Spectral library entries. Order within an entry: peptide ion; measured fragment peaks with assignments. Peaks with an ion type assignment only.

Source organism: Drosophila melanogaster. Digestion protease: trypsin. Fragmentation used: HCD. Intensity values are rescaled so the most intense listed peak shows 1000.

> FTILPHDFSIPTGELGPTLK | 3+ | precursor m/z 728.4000
1. 110.0721 / 81 "imm(H)"
2. 120.0815 / 449 "imm(F)"
3. 129.1029 / 176 "y1-18"
4. 130.0870 / 53 "y1-17"
5. 147.1135 / 113 "y1"
6. 171.1136 / 235 "internal LG"
7. 181.0976 / 38 "internal PT-18"
8. 199.1087 / 201 "internal PT"
9. 221.1294 / 244 "a2"
10. 231.1139 / 121 "b2-18"
11. 235.1201 / 162 "internal PH"
12. 238.1197 / 79 "internal PTG-18"
13. 249.1245 / 182 "b2"
14. 256.1305 / 57 "internal PTG"
15. 260.1978 / 62 "y2"
16. 344.1983 / 210 "b3-18"
17. 350.1477 / 162 "internal PHD"
18. 357.1771 / 37 "internal GELG"
19. 362.2091 / 88 "b3"
20. 385.1737 / 127 "internal PTGE"
21. 458.2995 / 186 "y4"
22. 497.2159 / 98 "internal PHDF"
23. 498.2567 / 51 "internal PTGEL"
24. 506.7898 / 380 "y10^2+"
25. 515.3211 / 413 "y5"
26. 555.2806 / 46 "internal PTGELG"
27. 584.2492 / 144 "internal PHDFS"
28. 628.4056 / 288 "y6"
29. 697.3330 / 155 "internal PHDFSI"
30. 757.4492 / 87 "y7"
31. 814.4713 / 571 "y8"
32. 824.4350 / 60 "b7"
33. 854.9570 / 49 "y16^2+"
34. 855.4566 / 63 "y16^2+ 13C"
35. 897.5020 / 60 "y9-18"
36. 915.5189 / 519 "y9"
37. 971.5037 / 90 "b8"
38. 994.5600 / 178 "y10-18"
39. 1012.5724 / 1000 "y10"
40. 1040.5251 / 387 "b9-18"
41. 1058.5354 / 364 "b9"
42. 1125.6465 / 45 "y11"
43. 1153.6099 / 211 "b10-18"
44. 1171.6202 / 168 "b10"
Estimated confidence: 0.99

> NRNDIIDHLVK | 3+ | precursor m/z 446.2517
1. 110.0721 / 326 "imm(H)"
2. 129.1029 / 445 "y1-18"
3. 130.0869 / 313 "y1-17"
4. 147.1136 / 255 "y1"
5. 199.1813 / 129 "internal II-28"
6. 201.1243 / 62 "internal DI-28"
7. 223.1564 / 48 "internal HL-28"
8. 227.1768 / 48 "internal II"
9. 229.1191 / 57 "internal DI"
10. 246.1820 / 80 "y2"
11. 250.6151 / 45 "b4^2+"
12. 251.1515 / 76 "internal HL"
13. 253.0945 / 110 "internal DH"
14. 359.2665 / 94 "y3"
15. 366.1785 / 328 "internal IDH"
16. 385.1947 / 47 "b3"
17. 465.2474 / 62 "internal DHLV"
18. 479.2628 / 94 "internal IIDH"
19. 483.1968 / 64 "b4-17"
20. 489.7428 / 85 "b8^2+"
21. 496.3273 / 115 "y4"
22. 500.2234 / 1000 "b4"
23. 537.2812 / 162 "b9-18^2+"
24. 611.3544 / 223 "y5"
25. 613.3083 / 338 "b5"
26. 724.4385 / 190 "y6"
27. 726.3931 / 61 "b6"
28. 841.4216 / 206 "b7"
29. 978.4810 / 44 "b8"
Estimated confidence: 0.99

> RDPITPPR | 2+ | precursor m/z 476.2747
1. 112.0877 / 127 "imm(R-17)"
2. 157.1093 / 119 "y1-18"
3. 158.0935 / 111 "y1-17"
4. 175.1198 / 1000 "y1"
5. 213.0884 / 59 "internal DP"
6. 255.1094 / 155 "b2-17"
7. 255.1458 / 69 "y2-17"
8. 272.1367 / 789 "b2"
9. 352.1993 / 220 "y3-17"
10. 369.2264 / 130 "y3"
11. 467.7618 / 145 "precursor-17^2+"
12. 470.2743 / 73 "y4"
13. 565.3134 / 143 "b5-18"
14. 583.3215 / 196 "b5"
15. 680.4124 / 947 "y6"
16. 795.4416 / 124 "y7"
Estimated confidence: 0.99

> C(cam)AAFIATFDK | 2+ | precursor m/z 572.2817
1. 120.0815 / 294 "imm(F)"
2. 129.1029 / 177 "y1-18"
3. 130.0871 / 84 "y1-17"
4. 133.0437 / 302 "a1"
5. 147.1134 / 195 "y1"
6. 157.1343 / 141 "internal IA-28"
7. 173.0930 / 42 "internal AT"
8. 185.1295 / 105 "internal IA"
9. 191.1189 / 45 "internal AF-28"
10. 204.0811 / 1000 "a2"
11. 219.1138 / 79 "internal AF"
12. 232.0761 / 607 "b2"
13. 233.1661 / 61 "internal FI-28"
14. 261.1609 / 51 "internal FI"
15. 262.1408 / 212 "y2"
16. 285.1027 / 37 "b3-18"
17. 286.1775 / 46 "internal IAT"
18. 303.1133 / 782 "b3"
19. 332.1977 / 96 "internal AFI"
20. 364.1520 / 58 "internal TFD"
21. 391.1998 / 41 "y3-18"
22. 403.2365 / 57 "internal AAFI"
23. 409.2097 / 208 "y3"
24. 422.1879 / 54 "a4"
25. 432.1721 / 36 "b4-18"
26. 435.1891 / 67 "internal ATFD"
27. 450.1839 / 57 "b4"
28. 510.2585 / 283 "y4"
29. 581.2952 / 450 "y5"
30. 694.3801 / 392 "y6"
31. 841.4489 / 335 "y7"
32. 912.4867 / 564 "y8"
33. 983.5227 / 125 "y9"
Estimated confidence: 0.99

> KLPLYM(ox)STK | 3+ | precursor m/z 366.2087
1. 129.1029 / 1000 "y1-18"
2. 130.0870 / 471 "y1-17"
3. 136.0764 / 706 "imm(Y)"
4. 147.1135 / 577 "y1"
5. 224.1769 / 79 "b2-18"
6. 242.1872 / 67 "b2"
7. 248.1616 / 87 "y2"
8. 335.1949 / 123 "y3"
9. 374.2093 / 66 "internal PLY"
10. 418.2310 / 116 "y4-64"
11. 424.3294 / 56 "a4"
12. 435.2987 / 75 "b4-17"
13. 452.3253 / 117 "b4"
14. 482.2301 / 176 "y4"
15. 581.2964 / 77 "y5-64"
16. 645.2928 / 92 "y5"
Estimated confidence: 0.99